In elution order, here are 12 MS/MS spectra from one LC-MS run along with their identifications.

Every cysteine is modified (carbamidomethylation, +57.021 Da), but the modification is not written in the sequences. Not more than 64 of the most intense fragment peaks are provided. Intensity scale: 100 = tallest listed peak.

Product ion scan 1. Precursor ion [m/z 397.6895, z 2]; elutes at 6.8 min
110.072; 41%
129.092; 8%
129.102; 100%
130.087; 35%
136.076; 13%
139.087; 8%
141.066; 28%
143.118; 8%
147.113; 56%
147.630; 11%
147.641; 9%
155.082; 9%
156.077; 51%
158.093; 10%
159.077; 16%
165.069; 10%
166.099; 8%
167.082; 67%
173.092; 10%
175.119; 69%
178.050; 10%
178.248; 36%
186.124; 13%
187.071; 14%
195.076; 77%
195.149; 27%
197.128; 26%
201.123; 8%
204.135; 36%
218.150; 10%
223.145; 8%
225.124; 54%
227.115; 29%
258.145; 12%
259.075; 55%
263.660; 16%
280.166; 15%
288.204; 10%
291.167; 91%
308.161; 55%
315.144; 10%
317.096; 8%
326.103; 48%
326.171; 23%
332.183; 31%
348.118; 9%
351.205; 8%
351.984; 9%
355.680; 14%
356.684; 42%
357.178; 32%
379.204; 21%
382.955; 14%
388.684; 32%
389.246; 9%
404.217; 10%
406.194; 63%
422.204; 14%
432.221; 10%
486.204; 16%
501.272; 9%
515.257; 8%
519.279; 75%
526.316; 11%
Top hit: QM(+15.99)LDSGK [99%]
Mods: oxidation on M2
Calculated monoisotopic mass: 793.3640 Da
Protein: Uncharacterized protein (Moth_0317, Q2RLN8)
Labelled peaks: y1-H2O = 129.102, y1-NH3 = 130.087, y1 = 147.113, y2-H2O = 186.124, y2 = 204.135, b2-NH3 = 259.075, y3 = 291.167, precursor-H2O++ = 388.684, y4 = 406.194, b4-H2O = 486.204, y5-H2O = 501.272, y5 = 519.279

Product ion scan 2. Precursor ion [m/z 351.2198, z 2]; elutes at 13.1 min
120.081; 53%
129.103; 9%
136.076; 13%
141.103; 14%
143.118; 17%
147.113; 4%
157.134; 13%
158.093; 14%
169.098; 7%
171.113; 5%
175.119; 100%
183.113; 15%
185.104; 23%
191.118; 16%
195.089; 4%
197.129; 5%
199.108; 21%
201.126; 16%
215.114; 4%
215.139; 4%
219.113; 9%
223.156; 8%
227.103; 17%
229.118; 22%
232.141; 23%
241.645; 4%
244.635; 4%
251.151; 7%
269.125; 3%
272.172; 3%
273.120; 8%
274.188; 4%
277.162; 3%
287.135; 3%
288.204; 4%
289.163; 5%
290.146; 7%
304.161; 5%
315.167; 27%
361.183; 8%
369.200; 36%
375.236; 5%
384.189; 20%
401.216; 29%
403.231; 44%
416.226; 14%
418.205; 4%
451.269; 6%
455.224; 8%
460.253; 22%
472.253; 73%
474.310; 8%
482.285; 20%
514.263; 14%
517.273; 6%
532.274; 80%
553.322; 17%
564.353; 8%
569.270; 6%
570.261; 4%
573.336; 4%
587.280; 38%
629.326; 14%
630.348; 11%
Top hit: VAGVVTR [90%]
Mods: none
Calculated monoisotopic mass: 700.4232 Da
Labelled peaks: a2 = 143.118, y1-NH3 = 158.093, b2 = 171.113, y1 = 175.119, y3 = 375.236, y4 = 474.310

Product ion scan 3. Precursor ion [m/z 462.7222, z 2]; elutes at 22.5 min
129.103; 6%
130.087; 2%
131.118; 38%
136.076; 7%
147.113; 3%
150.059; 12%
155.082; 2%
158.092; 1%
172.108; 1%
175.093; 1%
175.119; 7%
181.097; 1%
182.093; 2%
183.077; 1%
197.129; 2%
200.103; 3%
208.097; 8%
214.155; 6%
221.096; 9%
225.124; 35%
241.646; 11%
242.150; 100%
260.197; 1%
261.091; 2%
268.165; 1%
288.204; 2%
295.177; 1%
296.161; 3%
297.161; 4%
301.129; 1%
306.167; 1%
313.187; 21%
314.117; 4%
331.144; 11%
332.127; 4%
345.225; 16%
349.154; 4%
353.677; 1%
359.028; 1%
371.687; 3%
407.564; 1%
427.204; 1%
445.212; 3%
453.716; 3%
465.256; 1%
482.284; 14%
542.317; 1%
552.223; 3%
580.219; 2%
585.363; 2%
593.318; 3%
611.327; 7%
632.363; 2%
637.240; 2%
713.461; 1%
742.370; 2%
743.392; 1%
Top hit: (-17.03)-QAMEHGLR [99%]
Mods: cyclisation to pyroglutamate on the N-terminus
Calculated monoisotopic mass: 923.4283 Da
Protein: Small ribosomal subunit protein uS11 (rpsK, Q2RFS4)
Labelled peaks: a2 = 155.082, y1-NH3 = 158.092, y1 = 175.119, b2 = 183.077, y4++ = 241.646, y2 = 288.204, y5-H2O++ = 297.161, y5++ = 306.167, b3 = 314.117, internal AME = 332.127, y3 = 345.225, y6++ = 371.687, precursor-H2O++ = 453.716, y4-NH3 = 465.256, y4 = 482.284, a5 = 552.223, b5 = 580.219, y5-H2O = 593.318, y5 = 611.327, b6 = 637.240, y6 = 742.370

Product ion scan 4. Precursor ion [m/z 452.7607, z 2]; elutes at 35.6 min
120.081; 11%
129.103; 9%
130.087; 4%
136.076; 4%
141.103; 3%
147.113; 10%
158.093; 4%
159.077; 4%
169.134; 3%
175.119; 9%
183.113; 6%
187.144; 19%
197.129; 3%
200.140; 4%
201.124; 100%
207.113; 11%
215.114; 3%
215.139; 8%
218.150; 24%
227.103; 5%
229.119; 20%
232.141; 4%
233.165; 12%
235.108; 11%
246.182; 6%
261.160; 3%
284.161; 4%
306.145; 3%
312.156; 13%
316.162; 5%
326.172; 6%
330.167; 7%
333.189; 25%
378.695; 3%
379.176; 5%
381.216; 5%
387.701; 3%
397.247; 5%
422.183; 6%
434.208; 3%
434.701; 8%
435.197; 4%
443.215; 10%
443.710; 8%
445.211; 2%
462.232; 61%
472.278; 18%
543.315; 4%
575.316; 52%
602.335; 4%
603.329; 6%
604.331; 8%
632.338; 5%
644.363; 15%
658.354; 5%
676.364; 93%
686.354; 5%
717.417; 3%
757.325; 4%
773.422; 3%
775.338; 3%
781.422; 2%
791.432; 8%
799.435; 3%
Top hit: IFTAPEVK [90%]
Mods: none
Calculated monoisotopic mass: 903.5066 Da
Protein: DUF4352 domain-containing protein (Moth_0486, Q2RL73)
Labelled peaks: imm. F = 120.081, y1-H2O = 129.103, y1-NH3 = 130.087, y1 = 147.113, a2 = 233.165, y2 = 246.182, b2 = 261.160, y4 = 472.278, y5 = 543.315, y6 = 644.363, y7-H2O = 773.422, y7 = 791.432
Probable co-eluting peptide: DLTLETGR, 2+, precursor 452.74. Ions: y1 = 175.119, b2 = 229.119, y2 = 232.141, b3 = 330.167, y3 = 333.189, y4 = 462.232, y5 = 575.316, y6 = 676.364

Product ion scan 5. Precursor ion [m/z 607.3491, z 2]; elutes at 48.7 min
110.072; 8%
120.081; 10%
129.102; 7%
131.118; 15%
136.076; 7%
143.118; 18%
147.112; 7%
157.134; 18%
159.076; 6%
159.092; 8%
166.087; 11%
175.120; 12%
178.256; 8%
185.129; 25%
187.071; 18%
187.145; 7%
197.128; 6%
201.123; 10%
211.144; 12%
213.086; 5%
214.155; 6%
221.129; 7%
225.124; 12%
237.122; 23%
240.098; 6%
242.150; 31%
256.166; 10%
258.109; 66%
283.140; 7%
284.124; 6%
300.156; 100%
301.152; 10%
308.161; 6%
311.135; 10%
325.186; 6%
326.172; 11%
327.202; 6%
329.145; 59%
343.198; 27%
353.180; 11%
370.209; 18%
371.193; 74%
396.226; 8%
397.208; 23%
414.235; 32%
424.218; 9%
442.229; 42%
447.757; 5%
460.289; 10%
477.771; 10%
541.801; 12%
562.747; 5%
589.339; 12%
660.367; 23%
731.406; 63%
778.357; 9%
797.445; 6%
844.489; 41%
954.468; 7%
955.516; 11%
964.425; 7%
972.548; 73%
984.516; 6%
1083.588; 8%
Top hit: LQQIAAELATR [99%]
Mods: none
Calculated monoisotopic mass: 1212.6826 Da
Labelled peaks: y1 = 175.120, a2 = 214.155, b2-NH3 = 225.124, b2 = 242.150, internal IAA = 256.166, b3-NH3 = 353.180, b3 = 370.209, y8-NH3++ = 414.235, y4 = 460.289, y9-H2O++ = 477.771, y10-H2O++ = 541.801, y6 = 660.367, y7 = 731.406, y8 = 844.489, y9-NH3 = 955.516, y9 = 972.548, y10-NH3 = 1083.588

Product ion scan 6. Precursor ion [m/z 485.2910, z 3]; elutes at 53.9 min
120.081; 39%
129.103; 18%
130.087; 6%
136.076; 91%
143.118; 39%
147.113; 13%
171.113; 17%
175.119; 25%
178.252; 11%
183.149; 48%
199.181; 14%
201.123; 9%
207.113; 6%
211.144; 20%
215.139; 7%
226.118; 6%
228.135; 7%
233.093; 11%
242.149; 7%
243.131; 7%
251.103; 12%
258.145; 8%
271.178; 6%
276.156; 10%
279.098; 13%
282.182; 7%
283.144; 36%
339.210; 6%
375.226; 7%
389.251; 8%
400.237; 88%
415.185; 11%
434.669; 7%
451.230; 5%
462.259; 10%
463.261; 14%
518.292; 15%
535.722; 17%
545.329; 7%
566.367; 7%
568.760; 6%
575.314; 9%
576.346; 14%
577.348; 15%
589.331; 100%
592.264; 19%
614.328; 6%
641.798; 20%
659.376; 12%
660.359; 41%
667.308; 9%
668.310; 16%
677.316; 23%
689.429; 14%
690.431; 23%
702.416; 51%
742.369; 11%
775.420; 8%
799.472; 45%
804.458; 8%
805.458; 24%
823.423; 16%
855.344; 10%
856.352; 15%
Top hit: KLPQVLTVAEVEK [90%]
Mods: none
Calculated monoisotopic mass: 1452.8552 Da
Labelled peaks: y1-H2O = 129.103, y1-NH3 = 130.087, y1 = 147.113, y2-H2O = 258.145, y2 = 276.156, y3 = 375.226, b5 = 566.367, y7 = 775.420

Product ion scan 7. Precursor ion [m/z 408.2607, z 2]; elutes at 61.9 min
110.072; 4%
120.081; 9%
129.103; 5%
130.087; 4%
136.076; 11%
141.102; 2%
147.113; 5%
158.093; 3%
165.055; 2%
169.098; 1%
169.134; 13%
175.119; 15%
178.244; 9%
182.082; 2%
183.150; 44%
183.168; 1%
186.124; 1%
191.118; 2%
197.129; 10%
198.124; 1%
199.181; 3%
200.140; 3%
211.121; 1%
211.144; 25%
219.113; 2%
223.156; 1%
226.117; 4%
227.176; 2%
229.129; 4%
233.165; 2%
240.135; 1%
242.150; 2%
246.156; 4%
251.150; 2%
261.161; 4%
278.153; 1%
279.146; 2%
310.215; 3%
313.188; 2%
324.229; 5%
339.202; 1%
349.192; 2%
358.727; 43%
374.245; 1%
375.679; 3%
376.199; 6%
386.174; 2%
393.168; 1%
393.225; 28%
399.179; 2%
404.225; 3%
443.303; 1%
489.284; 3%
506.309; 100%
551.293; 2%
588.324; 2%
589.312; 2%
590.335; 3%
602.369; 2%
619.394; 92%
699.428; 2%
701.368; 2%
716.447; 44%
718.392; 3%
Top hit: VPLLFAR [99%]
Mods: none
Calculated monoisotopic mass: 814.5065 Da
Labelled peaks: imm. F = 120.081, y1-NH3 = 158.093, a2 = 169.134, y1 = 175.119, internal PL-CO = 183.150, internal FA-CO = 191.118, b2 = 197.129, internal LL-CO = 199.181, internal PL = 211.144, internal FA = 219.113, internal LL = 227.176, y2-NH3 = 229.129, internal LF-CO = 233.165, y2 = 246.156, internal LF = 261.161, b3 = 310.215, internal PLL = 324.229, y6++ = 358.727, internal LLF = 374.245, y3-NH3 = 376.199, y3 = 393.225, y4-NH3 = 489.284, y4 = 506.309, y5-NH3 = 602.369, y5 = 619.394, y6 = 716.447

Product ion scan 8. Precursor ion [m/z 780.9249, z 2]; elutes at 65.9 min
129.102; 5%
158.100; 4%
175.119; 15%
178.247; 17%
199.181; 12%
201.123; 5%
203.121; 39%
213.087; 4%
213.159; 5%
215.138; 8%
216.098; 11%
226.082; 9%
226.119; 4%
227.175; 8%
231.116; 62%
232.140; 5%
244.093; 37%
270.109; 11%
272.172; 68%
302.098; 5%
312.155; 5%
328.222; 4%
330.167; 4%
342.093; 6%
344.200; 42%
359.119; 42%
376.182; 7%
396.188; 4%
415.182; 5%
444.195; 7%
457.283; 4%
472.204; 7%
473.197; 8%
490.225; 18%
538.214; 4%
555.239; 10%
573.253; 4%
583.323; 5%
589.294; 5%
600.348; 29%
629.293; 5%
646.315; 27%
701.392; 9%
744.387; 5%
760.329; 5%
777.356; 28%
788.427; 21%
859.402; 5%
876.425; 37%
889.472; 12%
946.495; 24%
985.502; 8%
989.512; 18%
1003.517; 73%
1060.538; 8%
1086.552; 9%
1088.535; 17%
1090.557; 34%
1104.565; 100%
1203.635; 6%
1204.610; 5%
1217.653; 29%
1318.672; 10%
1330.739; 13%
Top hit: MVLLTGGTSTPSALGR [99%]
Mods: none
Calculated monoisotopic mass: 1559.8341 Da
Labelled peaks: y1 = 175.119, internal LL-CO = 199.181, a2 = 203.121, internal VL = 213.159, internal LT = 215.138, internal TGG = 216.098, internal LL = 227.175, b2 = 231.116, y2 = 232.140, internal LLT = 328.222, b3 = 344.200, b4 = 457.283, y6-NH3 = 583.323, y6 = 600.348, y7 = 701.392, y8 = 788.427, y9 = 889.472, y10 = 946.495, y11-H2O = 985.502, y11 = 1003.517, y12-H2O = 1086.552, y12 = 1104.565, y13 = 1217.653, y14 = 1330.739
Probable co-eluting peptide: NEDITIVMGVNNDK, 2+, precursor 781.38. Ions: b2 = 244.093, b3 = 359.119, y3 = 376.182, b4 = 472.204, y4 = 490.225, b5 = 573.253, y5 = 589.294, y6 = 646.315, y7 = 777.356, y8 = 876.425, y9 = 989.512, y10 = 1090.557, y11 = 1203.635, y12 = 1318.672

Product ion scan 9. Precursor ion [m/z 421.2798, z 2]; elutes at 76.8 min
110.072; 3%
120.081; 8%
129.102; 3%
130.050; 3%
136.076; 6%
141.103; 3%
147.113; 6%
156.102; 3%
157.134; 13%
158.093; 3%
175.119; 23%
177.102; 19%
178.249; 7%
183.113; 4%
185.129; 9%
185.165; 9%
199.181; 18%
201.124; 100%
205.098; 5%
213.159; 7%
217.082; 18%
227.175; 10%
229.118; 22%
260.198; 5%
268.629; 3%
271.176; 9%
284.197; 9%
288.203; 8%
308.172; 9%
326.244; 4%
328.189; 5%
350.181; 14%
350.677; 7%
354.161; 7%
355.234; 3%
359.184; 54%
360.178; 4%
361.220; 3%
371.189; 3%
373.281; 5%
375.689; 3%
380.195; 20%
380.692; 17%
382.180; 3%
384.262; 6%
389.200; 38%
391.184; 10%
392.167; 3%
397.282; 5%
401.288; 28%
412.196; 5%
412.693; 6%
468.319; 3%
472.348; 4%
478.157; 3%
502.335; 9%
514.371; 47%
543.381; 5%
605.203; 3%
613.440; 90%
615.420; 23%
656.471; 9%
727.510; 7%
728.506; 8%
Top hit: DIVILLR [98%]
Mods: none
Calculated monoisotopic mass: 840.5433 Da
Labelled peaks: y1-NH3 = 158.093, y1 = 175.119, internal IV-CO = 185.165, internal IL-CO = 199.181, a2 = 201.124, internal IV = 213.159, internal IL = 227.175, b2 = 229.118, y2-NH3 = 271.176, y2 = 288.203, internal IVI = 326.244, b3 = 328.189, y3-NH3 = 384.262, y3 = 401.288, y4 = 514.371, y5 = 613.440

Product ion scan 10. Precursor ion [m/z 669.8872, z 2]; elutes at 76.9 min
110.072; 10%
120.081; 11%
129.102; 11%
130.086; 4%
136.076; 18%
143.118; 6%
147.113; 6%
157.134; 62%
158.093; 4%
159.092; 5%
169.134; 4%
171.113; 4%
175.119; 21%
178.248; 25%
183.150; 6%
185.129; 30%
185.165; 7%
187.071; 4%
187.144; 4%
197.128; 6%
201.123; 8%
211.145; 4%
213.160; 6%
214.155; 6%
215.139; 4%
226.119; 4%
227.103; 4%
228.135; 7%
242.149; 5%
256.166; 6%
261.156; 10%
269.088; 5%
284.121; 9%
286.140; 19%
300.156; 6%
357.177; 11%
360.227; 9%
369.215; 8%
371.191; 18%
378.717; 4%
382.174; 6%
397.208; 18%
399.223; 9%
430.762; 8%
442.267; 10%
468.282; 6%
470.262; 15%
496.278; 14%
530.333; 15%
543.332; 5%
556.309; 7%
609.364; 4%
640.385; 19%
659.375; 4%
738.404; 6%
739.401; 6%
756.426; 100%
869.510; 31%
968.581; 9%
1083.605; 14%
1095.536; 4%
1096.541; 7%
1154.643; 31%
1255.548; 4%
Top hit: AIADVLPEGLVNK [99%]
Mods: none
Calculated monoisotopic mass: 1337.7555 Da
Labelled peaks: y1-H2O = 129.102, y1-NH3 = 130.086, internal GL-CO = 143.118, y1 = 147.113, a2 = 157.134, internal GL = 171.113, internal LP-CO = 183.150, b2 = 185.129, internal VL-CO = 185.165, internal AD = 187.071, internal LP = 211.145, internal VL = 213.160, internal PE = 227.103, b3 = 256.166, y2 = 261.156, internal ADV = 286.140, internal IAD = 300.156, y3 = 360.227, b4 = 371.191, y7++ = 378.717, internal LPEG = 397.208, internal IADV = 399.223, a5 = 442.267, b5 = 470.262, internal PEGLV = 496.278, y5 = 530.333, y6 = 659.375, y7-NH3 = 739.401, y7 = 756.426, y8 = 869.510, y9 = 968.581, y10 = 1083.605, y11 = 1154.643

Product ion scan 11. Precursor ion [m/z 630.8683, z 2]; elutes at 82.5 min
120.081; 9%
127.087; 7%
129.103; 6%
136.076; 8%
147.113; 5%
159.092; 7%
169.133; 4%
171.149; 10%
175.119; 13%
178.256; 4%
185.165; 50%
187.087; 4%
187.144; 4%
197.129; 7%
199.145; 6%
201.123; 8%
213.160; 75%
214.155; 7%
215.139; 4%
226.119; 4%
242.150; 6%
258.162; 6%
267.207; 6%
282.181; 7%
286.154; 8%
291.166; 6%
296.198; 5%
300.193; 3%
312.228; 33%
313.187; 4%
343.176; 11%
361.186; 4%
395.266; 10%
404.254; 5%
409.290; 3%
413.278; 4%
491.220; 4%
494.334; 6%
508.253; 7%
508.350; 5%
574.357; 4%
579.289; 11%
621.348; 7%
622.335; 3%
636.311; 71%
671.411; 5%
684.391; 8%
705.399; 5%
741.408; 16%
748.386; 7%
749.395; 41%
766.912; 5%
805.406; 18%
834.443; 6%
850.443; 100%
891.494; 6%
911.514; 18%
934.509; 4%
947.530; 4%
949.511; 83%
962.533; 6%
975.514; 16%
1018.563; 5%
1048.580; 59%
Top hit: VLVVTIGAFGER [99%]
Mods: none
Calculated monoisotopic mass: 1259.7238 Da
Labelled peaks: imm. F = 120.081, internal VV-CO = 171.149, y1 = 175.119, a2 = 185.165, internal TI-CO = 187.144, internal TI-H2O = 197.129, internal VV = 199.145, internal VT = 201.123, b2 = 213.160, internal TI = 215.139, internal IGA = 242.150, internal VVT-H2O = 282.181, y2-H2O = 286.154, internal VVT = 300.193, b3 = 312.228, y3-H2O = 343.176, y3 = 361.186, internal LVVT = 413.278, y4-NH3 = 491.220, b5-H2O = 494.334, y4 = 508.253, y5 = 579.289, y6 = 636.311, y7 = 749.395, y8 = 850.443, y9 = 949.511, y10 = 1048.580

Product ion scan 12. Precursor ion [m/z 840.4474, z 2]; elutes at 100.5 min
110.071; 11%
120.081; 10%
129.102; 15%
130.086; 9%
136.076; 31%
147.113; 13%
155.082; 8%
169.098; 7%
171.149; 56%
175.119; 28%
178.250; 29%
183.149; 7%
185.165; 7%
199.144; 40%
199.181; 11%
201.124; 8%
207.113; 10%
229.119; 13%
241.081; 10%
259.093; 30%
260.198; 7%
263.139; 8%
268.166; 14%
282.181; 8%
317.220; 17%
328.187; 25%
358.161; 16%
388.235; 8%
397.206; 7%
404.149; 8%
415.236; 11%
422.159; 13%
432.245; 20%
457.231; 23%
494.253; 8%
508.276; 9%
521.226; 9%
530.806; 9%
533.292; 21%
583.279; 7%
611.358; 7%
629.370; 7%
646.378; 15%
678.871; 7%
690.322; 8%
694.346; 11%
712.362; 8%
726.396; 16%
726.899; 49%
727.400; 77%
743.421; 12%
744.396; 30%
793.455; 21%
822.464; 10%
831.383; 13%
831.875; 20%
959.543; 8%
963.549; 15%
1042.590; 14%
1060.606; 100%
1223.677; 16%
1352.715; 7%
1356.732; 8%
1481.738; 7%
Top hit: VVEEYPGLFLTDGLK [99%]
Mods: none
Calculated monoisotopic mass: 1678.8818 Da
Protein: AAA+ ATPase domain-containing protein (Moth_0638, Q2RKS3)
Labelled peaks: imm. F = 120.081, y1-H2O = 129.102, y1-NH3 = 130.086, imm. Y = 136.076, y1 = 147.113, internal PG = 155.082, a2 = 171.149, b2 = 199.144, internal VE-CO = 201.124, internal VE = 229.119, internal EE-H2O = 241.081, internal EE = 259.093, y2 = 260.198, internal PGL = 268.166, y3 = 317.220, b3 = 328.187, internal VEE = 358.161, internal EEY-H2O = 404.149, internal PGLF = 415.236, internal EEY = 422.159, y4 = 432.245, b4 = 457.231, internal VEEY = 521.226, y10++ = 530.806, y5 = 533.292, internal PGLFLT = 629.370, y6 = 646.378, y7 = 793.455, y9 = 963.549, y10-H2O = 1042.590, y10 = 1060.606, y11 = 1223.677, y12 = 1352.715, y13 = 1481.738

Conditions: Derived from Moorella thermoacetica ATCC 39073. Experimental condition: strain: ATCC 39073. Digestion protease: trypsin. Spectra from Orbitrap Fusion Lumos, fragmentation method HCD.